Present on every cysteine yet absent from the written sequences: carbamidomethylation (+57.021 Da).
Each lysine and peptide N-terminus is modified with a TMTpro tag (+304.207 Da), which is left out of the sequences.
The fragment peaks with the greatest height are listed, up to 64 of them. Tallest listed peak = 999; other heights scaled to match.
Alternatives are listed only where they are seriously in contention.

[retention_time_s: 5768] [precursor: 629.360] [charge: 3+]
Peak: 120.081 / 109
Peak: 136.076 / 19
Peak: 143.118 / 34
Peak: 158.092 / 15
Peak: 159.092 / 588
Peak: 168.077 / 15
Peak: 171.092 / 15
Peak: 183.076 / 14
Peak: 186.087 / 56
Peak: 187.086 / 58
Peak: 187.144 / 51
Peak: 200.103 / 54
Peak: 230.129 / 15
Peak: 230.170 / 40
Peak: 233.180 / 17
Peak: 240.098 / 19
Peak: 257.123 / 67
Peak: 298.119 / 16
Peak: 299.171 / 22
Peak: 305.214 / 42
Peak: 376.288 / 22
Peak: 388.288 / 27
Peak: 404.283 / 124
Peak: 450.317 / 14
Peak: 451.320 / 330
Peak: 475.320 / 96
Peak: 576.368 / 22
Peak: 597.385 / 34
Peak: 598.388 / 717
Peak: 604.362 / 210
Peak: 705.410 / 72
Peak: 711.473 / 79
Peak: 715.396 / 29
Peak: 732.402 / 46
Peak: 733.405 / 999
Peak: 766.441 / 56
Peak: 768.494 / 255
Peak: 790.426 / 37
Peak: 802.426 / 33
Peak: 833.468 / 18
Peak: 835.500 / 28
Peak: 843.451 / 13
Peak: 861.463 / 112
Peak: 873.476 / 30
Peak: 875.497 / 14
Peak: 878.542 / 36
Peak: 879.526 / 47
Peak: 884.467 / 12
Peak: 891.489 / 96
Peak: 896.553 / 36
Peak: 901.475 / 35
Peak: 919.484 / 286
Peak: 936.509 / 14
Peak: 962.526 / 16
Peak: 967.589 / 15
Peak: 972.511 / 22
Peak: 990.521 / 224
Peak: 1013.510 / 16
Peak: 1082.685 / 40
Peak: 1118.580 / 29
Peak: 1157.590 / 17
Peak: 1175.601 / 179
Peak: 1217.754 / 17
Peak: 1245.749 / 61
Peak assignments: y1 +K = 451.32, y2 +F = 598.39, y3 +I = 711.47, y4 +G = 768.49, y5 +Q = 896.55, y6 +A = 967.59, b1 +V = 404.28, b2 +A = 475.32, b3 +E = 604.36, b4 +E = 733.41, b5 +W = 919.48, b6 +A = 990.52, b7 +Q = 1118.58, b8 +G = 1175.60, y5-NH3 = 879.53, b4-H2O = 715.40, b5-H2O = 901.48, b6-H2O = 972.51, b8-H2O = 1157.59, a1 = 376.29, a3 = 576.37, a4 = 705.41, a5 = 891.49, a6 = 962.53, int QG-CO = 158.09, int QG = 186.09, int AQ = 200.10, int AQG = 257.12, int QGI = 299.17, immonium F = 120.08, immonium W = 159.09, intact tag = 305.21
Peptide candidates:
  VAEEWAQGIFK: very strong
Mods: only the fixed ones
Chemical formula: C76[13C]14H138N16[15N]4O23
Calculated mass: 1885.0595 Da
Bonds covered: 10 of 10
Measured neutral mass: 1885.058 Da
Order not fixed by the main ion series: none

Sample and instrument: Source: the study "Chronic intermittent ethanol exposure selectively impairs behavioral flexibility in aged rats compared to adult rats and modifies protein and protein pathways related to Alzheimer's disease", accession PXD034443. Species sampled: Rattus norvegicus. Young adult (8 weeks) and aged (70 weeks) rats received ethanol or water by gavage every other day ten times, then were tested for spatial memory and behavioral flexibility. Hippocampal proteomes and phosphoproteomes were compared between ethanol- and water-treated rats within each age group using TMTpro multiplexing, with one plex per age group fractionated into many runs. Digested with trypsin. The measurements were made on Q Exactive HF.